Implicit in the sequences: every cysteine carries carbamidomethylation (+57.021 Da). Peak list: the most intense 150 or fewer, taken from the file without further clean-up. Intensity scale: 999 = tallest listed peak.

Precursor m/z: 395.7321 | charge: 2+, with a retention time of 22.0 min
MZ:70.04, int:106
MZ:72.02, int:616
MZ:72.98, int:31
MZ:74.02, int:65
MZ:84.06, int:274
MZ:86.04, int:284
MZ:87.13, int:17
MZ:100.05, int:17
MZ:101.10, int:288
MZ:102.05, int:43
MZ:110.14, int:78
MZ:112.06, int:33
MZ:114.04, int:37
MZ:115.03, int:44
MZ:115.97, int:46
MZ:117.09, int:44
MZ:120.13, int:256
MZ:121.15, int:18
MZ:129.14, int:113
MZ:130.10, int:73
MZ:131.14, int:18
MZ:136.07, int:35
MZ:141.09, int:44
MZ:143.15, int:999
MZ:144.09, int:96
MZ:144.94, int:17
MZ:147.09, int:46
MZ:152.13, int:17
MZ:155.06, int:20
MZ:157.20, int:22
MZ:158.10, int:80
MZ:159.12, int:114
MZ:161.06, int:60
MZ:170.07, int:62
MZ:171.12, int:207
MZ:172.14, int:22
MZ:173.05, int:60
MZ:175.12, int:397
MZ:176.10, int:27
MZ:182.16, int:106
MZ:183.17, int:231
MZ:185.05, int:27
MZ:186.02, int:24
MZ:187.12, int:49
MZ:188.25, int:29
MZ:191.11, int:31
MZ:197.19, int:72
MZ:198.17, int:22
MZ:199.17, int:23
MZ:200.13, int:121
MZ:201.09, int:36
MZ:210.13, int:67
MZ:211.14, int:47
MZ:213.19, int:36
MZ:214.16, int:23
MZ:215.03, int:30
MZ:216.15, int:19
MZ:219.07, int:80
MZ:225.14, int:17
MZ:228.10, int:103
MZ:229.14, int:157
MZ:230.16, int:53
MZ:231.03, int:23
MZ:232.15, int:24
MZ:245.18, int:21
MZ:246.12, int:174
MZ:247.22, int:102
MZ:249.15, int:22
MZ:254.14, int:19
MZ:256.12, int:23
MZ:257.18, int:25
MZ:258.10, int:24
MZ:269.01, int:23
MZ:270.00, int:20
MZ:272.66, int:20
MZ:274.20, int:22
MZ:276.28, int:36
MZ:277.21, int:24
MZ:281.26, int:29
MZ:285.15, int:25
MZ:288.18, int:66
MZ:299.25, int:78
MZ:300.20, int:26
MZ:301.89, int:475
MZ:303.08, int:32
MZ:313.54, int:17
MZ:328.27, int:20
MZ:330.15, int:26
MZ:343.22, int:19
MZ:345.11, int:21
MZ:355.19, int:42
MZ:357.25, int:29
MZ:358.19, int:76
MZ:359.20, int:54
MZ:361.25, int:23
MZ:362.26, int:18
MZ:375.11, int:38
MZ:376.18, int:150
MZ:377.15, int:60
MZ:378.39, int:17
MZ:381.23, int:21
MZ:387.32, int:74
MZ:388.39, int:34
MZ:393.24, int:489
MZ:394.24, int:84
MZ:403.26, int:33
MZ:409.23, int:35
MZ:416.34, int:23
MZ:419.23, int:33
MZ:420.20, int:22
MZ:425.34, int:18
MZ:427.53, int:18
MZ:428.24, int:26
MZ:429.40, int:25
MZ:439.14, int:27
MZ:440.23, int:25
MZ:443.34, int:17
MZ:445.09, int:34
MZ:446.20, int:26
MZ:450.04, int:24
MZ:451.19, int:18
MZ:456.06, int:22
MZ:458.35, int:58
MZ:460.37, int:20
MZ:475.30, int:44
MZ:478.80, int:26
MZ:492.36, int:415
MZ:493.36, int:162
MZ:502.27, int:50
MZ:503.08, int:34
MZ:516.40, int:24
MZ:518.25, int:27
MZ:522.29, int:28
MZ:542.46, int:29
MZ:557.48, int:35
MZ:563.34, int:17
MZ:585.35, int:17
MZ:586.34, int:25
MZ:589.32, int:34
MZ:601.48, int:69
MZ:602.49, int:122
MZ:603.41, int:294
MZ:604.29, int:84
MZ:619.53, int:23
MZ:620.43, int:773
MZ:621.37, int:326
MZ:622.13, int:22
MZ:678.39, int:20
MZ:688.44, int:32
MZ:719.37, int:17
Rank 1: AVQVFAR
Probability correct: 99%
Modifications: none | Chemical formula: C36H59N11O9 | Theoretical neutral mass: 789.4497 Da | Precursor mass error: -0.1 ppm | Intensity explained: 45% | Backbone bonds with an ion: 5 of 6 | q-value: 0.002 | From protein: Uncharacterized protein (TGME49_263200, S8GMF3) | Position in protein: 195-201 | Neutral mass: 789.450 Da
Matched peaks:
m/z 72.02: imm V
m/z 120.13: imm F
m/z 143.15: a2
m/z 171.12: b2
m/z 175.12: y1
m/z 228.10: y2-H2O
m/z 229.14: y2-NH3
m/z 246.12: y2
m/z 299.25: b3
m/z 376.18: y3-NH3
m/z 381.23: b4-NH3
m/z 393.24: y3
m/z 394.24: y3 iso1
m/z 492.36: y4
m/z 493.36: y4 iso1
m/z 620.43: y5
m/z 621.37: y5 iso1

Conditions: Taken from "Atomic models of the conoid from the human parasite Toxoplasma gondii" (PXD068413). Source species: Toxoplasma gondii. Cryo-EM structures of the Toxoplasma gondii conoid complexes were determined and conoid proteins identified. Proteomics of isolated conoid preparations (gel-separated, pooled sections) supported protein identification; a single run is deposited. The proteins were cleaved with trypsin. Instrument = Orbitrap Eclipse. MS2 resolution: low (0.5 m/z tolerance).